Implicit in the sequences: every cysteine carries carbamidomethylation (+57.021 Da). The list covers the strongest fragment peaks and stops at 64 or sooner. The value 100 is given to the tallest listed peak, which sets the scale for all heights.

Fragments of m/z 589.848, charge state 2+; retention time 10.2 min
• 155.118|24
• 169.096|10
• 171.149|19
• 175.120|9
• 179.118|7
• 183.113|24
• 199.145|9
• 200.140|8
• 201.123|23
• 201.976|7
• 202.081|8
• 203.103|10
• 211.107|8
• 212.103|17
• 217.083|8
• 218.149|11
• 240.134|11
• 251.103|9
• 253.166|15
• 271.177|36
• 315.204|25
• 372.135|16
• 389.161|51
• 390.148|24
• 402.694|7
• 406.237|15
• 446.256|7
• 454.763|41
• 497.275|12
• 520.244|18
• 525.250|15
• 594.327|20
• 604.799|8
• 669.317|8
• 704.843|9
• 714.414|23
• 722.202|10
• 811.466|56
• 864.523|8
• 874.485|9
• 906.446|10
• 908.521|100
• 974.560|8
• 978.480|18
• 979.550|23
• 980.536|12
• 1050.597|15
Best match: KAAPPPSSKPAK (secure)
Calculated monoisotopic mass: 1177.6819 Da
Share of listed intensity explained: 56%
Measured neutral mass: 1177.681 Da
Identified fragments:
| m/z | ion |
|---|---|
| 218.15 | y2 |
| 315.20 | y3 |
| 714.41 | y7 |
| 811.47 | y8 |
| 406.24 | y8++ |
| 908.52 | y9 |
| 454.76 | y9++ |
| 979.55 | y10 |
| 1050.60 | y11 |
| 200.14 | b2 |
| 271.18 | b3 |
| 201.12 | y2-NH3 |
| 183.11 | b2-NH3 |
| 253.17 | b3-H2O |
| 169.10 | internal AP |
| 240.13 | internal AAP |
| 497.28 | internal PPSSK |
| 594.33 | internal PPPSSK |

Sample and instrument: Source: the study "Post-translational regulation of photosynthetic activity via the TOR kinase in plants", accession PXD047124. The origin of the sample is Nicotiana benthamiana. Sample conditions: material: leaf. The peptides come from proteins digested with trypsin. These are HCD spectra acquired on Q Exactive.